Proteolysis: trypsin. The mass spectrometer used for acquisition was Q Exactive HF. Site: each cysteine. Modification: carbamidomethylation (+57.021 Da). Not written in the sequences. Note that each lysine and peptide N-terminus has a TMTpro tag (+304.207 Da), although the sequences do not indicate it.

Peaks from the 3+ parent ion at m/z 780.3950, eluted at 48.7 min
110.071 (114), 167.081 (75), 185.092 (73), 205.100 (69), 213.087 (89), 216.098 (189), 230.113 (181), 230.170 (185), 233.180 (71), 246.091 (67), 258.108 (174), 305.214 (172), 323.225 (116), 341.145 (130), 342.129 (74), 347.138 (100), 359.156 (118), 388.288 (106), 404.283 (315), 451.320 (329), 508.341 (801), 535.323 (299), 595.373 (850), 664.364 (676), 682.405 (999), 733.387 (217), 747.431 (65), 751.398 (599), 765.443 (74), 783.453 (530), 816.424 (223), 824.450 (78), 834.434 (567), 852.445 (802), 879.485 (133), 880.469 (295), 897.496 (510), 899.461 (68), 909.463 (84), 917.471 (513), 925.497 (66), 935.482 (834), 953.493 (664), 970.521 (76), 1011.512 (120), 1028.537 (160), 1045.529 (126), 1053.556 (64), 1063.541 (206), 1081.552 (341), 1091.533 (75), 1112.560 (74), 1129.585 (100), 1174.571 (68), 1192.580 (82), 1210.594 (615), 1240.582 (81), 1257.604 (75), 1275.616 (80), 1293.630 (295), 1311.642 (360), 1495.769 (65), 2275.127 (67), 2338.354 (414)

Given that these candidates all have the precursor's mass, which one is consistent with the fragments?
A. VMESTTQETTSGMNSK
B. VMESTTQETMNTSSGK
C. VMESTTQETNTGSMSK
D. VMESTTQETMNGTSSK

Answer: B, VMESTTQETMNTSSGK.

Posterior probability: 99%
Ion assignments: 216.098 = NT internal; 230.113 = TQ internal; 246.091 = MN internal; 258.108 = QE internal; 305.214 = cleaved tag; 341.145 = TQE-H2O internal; 347.138 = TMN internal; 359.156 = TQE internal; 404.283 = b1+; 451.320 = y1+; 508.341 = y2+; 535.323 = b2+; 595.373 = y3+; 664.364 = b3+; 682.405 = y4+; 733.387 = b4-H2O+; 751.398 = b4+; 765.443 = y5-H2O+; 783.453 = y5+; 824.450 = a5+; 834.434 = b5-H2O+; 852.445 = b5+; 879.485 = y6-H2O+; 880.469 = y6-NH3+; 897.496 = y6+; 925.497 = a6+; 935.482 = b6-H2O+; 953.493 = b6+; 1011.512 = y7-NH3+; 1028.537 = y7+; 1053.556 = a7+; 1063.541 = b7-H2O+; 1081.552 = b7+; 1112.560 = y8-NH3+; 1129.585 = y8+; 1192.580 = b8-H2O+; 1210.594 = b8+; 1293.630 = b9-H2O+; 1311.642 = b9+